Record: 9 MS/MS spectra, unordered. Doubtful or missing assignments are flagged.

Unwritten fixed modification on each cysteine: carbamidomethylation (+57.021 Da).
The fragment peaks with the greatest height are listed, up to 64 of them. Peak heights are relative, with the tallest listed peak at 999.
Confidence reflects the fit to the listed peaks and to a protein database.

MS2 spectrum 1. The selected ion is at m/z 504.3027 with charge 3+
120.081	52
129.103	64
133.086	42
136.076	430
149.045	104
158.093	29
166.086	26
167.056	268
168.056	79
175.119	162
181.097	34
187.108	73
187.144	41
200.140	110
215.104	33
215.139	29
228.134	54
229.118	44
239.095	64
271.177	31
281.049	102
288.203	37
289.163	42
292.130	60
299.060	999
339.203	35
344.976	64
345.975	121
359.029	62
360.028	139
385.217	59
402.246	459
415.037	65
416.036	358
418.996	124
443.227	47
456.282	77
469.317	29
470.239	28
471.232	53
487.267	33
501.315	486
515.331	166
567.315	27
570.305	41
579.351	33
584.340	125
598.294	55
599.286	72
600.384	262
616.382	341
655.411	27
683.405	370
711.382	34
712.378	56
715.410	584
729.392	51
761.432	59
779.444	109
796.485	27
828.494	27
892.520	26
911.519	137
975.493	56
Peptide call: NLKLDVLDVVNLR
P(correct): 99%
Theoretical neutral mass: 1509.8879 Da; Precursor mass error: -1.1 ppm; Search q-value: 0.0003; Species: Enterobacter cloacae; Residues whose order the peaks leave open: N1-L2, K3-L4
Peaks accounted for: y6 715.410; y4 501.315; y3 402.246; b6 683.405; y5 600.384; y1 175.119; b8 911.519; b5 584.340; a2 200.140; internal-KLDV 456.282; y3-NH3 385.217; b2 228.134; y2 288.203; b3-NH3 339.203; y2-NH3 271.177; y1-NH3 158.093; b4 469.317; b5-NH3 567.315; y7 828.494; a6 655.411

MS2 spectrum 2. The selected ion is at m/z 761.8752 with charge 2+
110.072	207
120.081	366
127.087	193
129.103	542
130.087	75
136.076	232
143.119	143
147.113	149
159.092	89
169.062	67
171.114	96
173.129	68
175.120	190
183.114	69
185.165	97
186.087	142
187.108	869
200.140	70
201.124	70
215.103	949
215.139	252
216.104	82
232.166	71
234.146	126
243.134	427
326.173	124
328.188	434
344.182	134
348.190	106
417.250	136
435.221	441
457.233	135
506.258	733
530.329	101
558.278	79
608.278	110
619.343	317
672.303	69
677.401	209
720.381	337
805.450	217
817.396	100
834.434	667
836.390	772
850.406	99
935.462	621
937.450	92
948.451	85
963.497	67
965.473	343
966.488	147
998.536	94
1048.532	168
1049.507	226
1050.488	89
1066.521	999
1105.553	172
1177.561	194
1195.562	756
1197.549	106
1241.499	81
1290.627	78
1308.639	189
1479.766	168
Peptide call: DVIETMNTIASNSK
P(correct): 99%
Theoretical neutral mass: 1521.7345 Da; Precursor mass error: +0.9 ppm; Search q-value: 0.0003; Species: Enterobacter cloacae; Residues whose order the peaks leave open: D1-V2, N7-T8
Peaks accounted for: y10 1066.521; b2 215.103; a2 187.108; y11 1195.562; y5 506.258; y8 834.434; y1-H2O 129.103; y4 435.221; b3 328.188; internal-IE 243.134; y9 965.473; y6 619.343; internal-TI 215.139; y10-NH3 1049.507; y11-H2O 1177.561; y12 1308.639; y1 147.113; b4 457.233; internal-IET 344.182; y2 234.146; internal-IET-H2O 326.173; y3 348.190; y9-NH3 948.451; b5 558.278; y12-H2O 1290.627; y1-NH3 130.087

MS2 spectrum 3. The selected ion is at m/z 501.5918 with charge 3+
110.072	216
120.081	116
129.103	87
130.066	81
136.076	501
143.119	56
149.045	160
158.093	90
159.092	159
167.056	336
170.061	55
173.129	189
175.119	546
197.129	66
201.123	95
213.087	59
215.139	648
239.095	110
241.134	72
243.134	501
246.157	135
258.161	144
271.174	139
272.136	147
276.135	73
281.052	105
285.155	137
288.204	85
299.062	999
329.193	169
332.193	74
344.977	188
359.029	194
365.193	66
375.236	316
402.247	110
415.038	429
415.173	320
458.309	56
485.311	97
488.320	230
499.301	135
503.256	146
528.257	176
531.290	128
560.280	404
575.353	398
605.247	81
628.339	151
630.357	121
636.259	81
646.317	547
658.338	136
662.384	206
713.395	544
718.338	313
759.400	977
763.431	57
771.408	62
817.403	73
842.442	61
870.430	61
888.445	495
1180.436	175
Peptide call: YNHIPDTSSLSIR
P(correct): 99%
Theoretical neutral mass: 1501.7525 Da; Precursor mass error: +0.7 ppm; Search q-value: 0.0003; Residues whose order the peaks leave open: Y1-H3, P5-D6
Peaks accounted for: y1 175.119; Y immonium 136.076; y5 575.353; b3 415.173; y3 375.236; y4 488.320; H immonium 110.072; y6 662.384; b4 528.257; y2-NH3 271.174; y1-NH3 158.093; y2 288.204; internal-NHI 365.193; y7 763.431

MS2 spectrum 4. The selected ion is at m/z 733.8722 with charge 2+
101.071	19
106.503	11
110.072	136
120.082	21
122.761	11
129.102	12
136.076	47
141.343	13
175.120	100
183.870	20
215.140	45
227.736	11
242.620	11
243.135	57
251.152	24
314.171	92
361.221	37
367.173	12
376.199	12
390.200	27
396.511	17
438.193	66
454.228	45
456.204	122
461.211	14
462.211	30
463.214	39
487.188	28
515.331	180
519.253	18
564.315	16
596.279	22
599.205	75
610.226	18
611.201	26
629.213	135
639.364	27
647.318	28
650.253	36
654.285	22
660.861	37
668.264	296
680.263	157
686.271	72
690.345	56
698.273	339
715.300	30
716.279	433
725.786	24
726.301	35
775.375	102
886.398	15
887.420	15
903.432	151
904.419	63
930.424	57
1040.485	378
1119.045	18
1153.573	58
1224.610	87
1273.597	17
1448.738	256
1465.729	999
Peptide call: ELALHQQQSQER
P(correct): 99%
Theoretical neutral mass: 1465.7274 Da; Precursor mass error: +1.7 ppm; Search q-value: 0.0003; Species: Enterobacter cloacae; Residues whose order the peaks leave open: E1-L2, S9-E11
Peaks accounted for: y8 1040.485; y7 903.432; H immonium 110.072; y6 775.375; y1 175.120; b3 314.171; y10 1224.610; y9 1153.573; b2 243.135; a2 215.140; y5 647.318; Q immonium 101.071; y4 519.253; b5 564.315; y7-NH3 886.398

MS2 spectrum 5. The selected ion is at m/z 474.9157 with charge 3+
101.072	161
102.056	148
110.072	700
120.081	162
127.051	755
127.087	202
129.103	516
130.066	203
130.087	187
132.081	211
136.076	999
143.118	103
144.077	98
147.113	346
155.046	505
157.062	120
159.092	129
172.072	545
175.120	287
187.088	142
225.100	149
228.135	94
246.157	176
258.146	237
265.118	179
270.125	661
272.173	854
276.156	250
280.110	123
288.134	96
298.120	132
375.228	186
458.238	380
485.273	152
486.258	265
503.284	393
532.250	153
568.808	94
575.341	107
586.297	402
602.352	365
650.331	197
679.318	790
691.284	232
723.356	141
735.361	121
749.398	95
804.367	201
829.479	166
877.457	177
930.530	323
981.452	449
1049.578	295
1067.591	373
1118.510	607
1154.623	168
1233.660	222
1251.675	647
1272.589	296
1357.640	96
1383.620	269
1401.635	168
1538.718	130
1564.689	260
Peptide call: GNPSHTNLVQVEK
P(correct): 99%
Theoretical neutral mass: 1421.7263 Da; Precursor mass error: -0.7 ppm; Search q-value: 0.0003; Residues whose order the peaks leave open: G1-N2, N7-L8
Peaks accounted for: H immonium 110.072; y11 1251.675; b2 172.072; y1-H2O 129.103; b2-NH3 155.046; y4 503.284; y9 1067.591; y5 602.352; y1 147.113; y8 930.530; y9-H2O 1049.578; y4-NH3 486.258; y2 276.156; y2-H2O 258.146; b7-NH3 691.284; y11-H2O 1233.660; b8-NH3 804.367; internal-PSHTNL 650.331; y1-NH3 130.087; y3 375.228; y10 1154.623; y7 829.479; Q immonium 101.072; y4-H2O 485.273; E immonium 102.056; a2 144.077; y10-H2O(2+) 568.808

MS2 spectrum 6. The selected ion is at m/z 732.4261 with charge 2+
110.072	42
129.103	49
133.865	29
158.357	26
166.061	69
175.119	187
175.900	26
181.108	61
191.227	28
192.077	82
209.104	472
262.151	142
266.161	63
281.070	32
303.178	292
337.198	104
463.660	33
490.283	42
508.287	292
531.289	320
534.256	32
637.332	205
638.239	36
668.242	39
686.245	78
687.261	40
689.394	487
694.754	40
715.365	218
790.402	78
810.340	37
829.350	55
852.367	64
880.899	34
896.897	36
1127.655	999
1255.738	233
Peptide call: AHKPGSATIALNKR
P(correct): 60%
Peaks accounted for: y11 1127.655; b2 209.104; y12 1255.738; y1 175.119; b3 337.198; internal-HK 266.161; a2 181.108; H immonium 110.072

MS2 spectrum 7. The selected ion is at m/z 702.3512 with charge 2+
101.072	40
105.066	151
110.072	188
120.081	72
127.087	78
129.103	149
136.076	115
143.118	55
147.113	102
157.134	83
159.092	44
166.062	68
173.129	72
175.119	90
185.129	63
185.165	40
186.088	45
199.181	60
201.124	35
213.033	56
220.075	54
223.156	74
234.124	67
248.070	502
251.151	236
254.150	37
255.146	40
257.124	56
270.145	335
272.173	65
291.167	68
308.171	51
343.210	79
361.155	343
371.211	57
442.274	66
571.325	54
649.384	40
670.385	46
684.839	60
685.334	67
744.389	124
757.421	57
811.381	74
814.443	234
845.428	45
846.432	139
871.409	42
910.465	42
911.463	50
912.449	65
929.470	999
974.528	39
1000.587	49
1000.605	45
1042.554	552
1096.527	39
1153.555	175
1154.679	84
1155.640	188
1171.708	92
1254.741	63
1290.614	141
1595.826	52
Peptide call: LHGWVYDIESGK
P(correct): 99%
Theoretical neutral mass: 1402.6881 Da; Precursor mass error: -0.2 ppm; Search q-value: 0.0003; Residues whose order the peaks leave open: W4-V5, Y6-D7, I8-E9, S10-G11
Peaks accounted for: b2 251.151; H immonium 110.072; y10 1153.555; y1-H2O 129.103; y11 1290.614; Y immonium 136.076; y1 147.113; y7 811.381; a2 223.156; y3 291.167; b3 308.171; W immonium 159.092; b7 871.409; y9 1096.527

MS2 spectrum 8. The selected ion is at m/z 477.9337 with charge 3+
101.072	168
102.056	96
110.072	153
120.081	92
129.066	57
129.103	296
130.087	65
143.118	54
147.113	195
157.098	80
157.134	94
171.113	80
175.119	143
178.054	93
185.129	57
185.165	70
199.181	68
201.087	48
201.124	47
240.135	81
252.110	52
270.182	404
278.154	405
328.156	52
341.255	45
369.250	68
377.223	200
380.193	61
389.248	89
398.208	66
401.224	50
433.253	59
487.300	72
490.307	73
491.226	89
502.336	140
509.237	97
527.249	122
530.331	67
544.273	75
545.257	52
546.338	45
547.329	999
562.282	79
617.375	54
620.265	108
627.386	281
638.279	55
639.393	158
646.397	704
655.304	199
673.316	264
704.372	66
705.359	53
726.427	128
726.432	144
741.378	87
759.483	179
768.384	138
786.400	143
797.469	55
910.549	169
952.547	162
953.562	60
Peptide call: EKGTEQLVGLVMK
P(correct): 99%
Theoretical neutral mass: 1430.7803 Da; Precursor mass error: -0.7 ppm; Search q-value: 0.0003; Residues whose order the peaks leave open: E1-E5
Peaks accounted for: y5 547.329; y6 646.397; y2 278.154; internal-LVG 270.182; y1-H2O 129.103; b6 673.316; y3 377.223; b6-H2O 655.304; y1 147.113; y7 759.483; Q immonium 101.072; b7 786.400; b7-H2O 768.384; b5-H2O 527.249; a1 102.056; b2-H2O 240.135; internal-VG 157.098; internal-GL 171.113; y4 490.307; internal-VGLV 369.250; b4-H2O 398.208; y1-NH3 130.087; internal-GL-CO 143.118; b6-H2O(2+) 328.156; b5 545.257; internal-GLVM 401.224

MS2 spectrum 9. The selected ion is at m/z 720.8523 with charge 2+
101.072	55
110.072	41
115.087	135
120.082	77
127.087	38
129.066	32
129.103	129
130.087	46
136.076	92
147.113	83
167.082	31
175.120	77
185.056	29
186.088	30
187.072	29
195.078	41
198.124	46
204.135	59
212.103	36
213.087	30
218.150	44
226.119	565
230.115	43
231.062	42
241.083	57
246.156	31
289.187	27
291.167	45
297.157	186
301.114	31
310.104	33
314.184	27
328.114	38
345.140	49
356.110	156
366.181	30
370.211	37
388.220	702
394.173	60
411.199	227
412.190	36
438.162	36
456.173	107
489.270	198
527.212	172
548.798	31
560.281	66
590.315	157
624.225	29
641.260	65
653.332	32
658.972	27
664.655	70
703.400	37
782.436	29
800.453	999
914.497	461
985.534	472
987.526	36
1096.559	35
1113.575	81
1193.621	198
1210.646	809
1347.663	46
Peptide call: DDPQANPLTTPSGK
P(correct): 99%
Theoretical neutral mass: 1439.6892 Da; Precursor mass error: +0.6 ppm; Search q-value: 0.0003; Residues whose order the peaks leave open: none
Peaks accounted for: y8 800.453; y12 1210.646; y4 388.220; internal-PQ 226.119; y10 985.534; y9 914.497; internal-PQAN 411.199; y5 489.270; y12-NH3 1193.621; internal-PQA 297.157; b5 527.212; y6 590.315; y1-H2O 129.103; b4 456.173; y1 147.113; b6 641.260; y2 204.135; Q immonium 101.072; internal-PQ-CO 198.124; y1-NH3 130.087; y3 291.167; b2 231.062; b3 328.114; y4-H2O 370.211; y7 703.400; internal-NP 212.103; b4-H2O 438.162; y11-NH3 1096.559; b3-H2O 310.104; internal-DP 213.087; internal-AN 186.088; y8-H2O 782.436; b6-NH3 624.225

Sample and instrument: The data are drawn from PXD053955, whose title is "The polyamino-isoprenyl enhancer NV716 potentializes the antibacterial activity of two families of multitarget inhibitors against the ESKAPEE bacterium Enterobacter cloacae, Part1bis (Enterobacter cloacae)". The biological source of the sample is Enterobacter cloacae. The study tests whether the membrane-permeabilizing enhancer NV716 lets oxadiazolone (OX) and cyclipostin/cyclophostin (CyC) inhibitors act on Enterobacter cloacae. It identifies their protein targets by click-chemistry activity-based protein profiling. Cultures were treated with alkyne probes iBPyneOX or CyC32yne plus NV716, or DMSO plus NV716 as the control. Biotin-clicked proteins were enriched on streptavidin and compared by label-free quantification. Digestion protease: trypsin. The peptides were measured on Q Exactive Plus. Multiply charged fragments may be listed at their singly charged m/z, since the data were charge-deconvoluted.